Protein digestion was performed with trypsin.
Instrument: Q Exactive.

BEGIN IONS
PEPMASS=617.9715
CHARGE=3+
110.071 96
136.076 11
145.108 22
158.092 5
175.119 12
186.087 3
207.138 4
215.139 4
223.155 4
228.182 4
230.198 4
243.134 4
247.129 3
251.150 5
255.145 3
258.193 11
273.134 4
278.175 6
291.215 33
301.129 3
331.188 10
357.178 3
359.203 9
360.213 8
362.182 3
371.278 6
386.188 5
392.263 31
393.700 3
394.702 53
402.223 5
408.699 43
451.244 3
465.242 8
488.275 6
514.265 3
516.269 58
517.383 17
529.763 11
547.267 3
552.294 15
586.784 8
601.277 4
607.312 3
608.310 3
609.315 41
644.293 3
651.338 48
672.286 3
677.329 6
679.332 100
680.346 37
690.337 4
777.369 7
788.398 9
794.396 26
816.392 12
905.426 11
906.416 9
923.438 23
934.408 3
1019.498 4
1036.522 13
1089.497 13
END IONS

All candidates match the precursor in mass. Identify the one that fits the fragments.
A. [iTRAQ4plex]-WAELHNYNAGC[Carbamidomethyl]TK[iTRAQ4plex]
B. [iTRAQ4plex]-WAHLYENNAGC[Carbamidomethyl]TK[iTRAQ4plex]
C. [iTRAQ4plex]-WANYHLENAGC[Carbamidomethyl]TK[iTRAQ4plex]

C: [iTRAQ4plex]-WANYHLENAGC[Carbamidomethyl]TK[iTRAQ4plex].

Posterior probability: 99%
Assigned peaks:
  291.215 y1
  392.263 y2
  552.294 y3
  609.315 y4
  680.346 y5
  794.396 y6
  923.438 y7
  1036.522 y8
  331.188 b1
  402.223 b2
  516.269 b3
  679.332 b4
  816.392 b5
  408.699 b5 2+
  465.242 b6 2+
  529.763 b7 2+
  586.784 b8 2+
  777.369 y6-NH3
  905.426 y7-H2O
  906.416 y7-NH3
  1019.498 y8-NH3
  488.275 a3
  651.338 a4
  788.398 a5
  158.092 int(AN-CO)
  186.087 int(AN)
  215.139 int(LE-CO)
  223.155 int(HL-CO)
  243.134 int(LE)
  251.150 int(HL)
  273.134 int(YH-CO)
  301.129 int(YH)
  357.178 int(LEN)
  110.071 imm H
  136.076 imm Y
  145.108 cleaved tag